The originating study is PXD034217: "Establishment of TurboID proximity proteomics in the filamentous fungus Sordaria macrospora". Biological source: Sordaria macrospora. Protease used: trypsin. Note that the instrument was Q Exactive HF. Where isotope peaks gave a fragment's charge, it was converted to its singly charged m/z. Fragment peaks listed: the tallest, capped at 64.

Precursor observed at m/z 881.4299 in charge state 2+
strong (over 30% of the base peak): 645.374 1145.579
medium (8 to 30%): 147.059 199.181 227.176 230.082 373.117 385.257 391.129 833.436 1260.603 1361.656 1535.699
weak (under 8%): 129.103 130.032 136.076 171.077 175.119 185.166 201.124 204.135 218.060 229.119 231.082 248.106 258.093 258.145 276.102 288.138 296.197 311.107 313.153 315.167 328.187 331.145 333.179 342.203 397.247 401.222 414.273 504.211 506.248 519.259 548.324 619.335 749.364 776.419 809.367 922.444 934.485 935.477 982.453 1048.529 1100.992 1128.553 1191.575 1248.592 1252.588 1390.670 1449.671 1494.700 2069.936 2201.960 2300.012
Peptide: IIC[Propionamide]TDPNTGMPYPLR
Probability correct: 90%
Molecular formula: C77H124N20O23S2; Monoisotopic mass: 1760.8590 Da; Precursor error: -7.8 ppm; Backbone bonds with an ion: 12 of 14; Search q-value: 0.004; Precursor neutral mass: 1760.845 Da; Residues the ladder does not order: P13-L14
Identified fragments:
* 1145.579 = y10
* 645.374 = y5
* 199.181 = a2
* 391.129 = int(C[Propionamide]TD)
* 1535.699 = y13
* 1361.656 = y12
* 1260.603 = y11
* 385.257 = y3
* 833.436 = y7
* 227.176 = b2
* 373.117 = int(C[Propionamide]TD-H2O)
* 401.222 = b3
* 136.076 = Imm-Y
* 1128.553 = y10-NH3
* 175.119 = y1
* 934.485 = y8
* 1048.529 = y9
* 276.102 = int(C[Propionamide]T)
* 288.138 = int(IC[Propionamide])
* 248.106 = int(C[Propionamide]T-CO)
* 776.419 = y6
* 504.211 = int(IC[Propionamide]TD)
* 258.093 = int(C[Propionamide]T-H2O)
* 313.153 = int(PNT)
* 548.324 = y4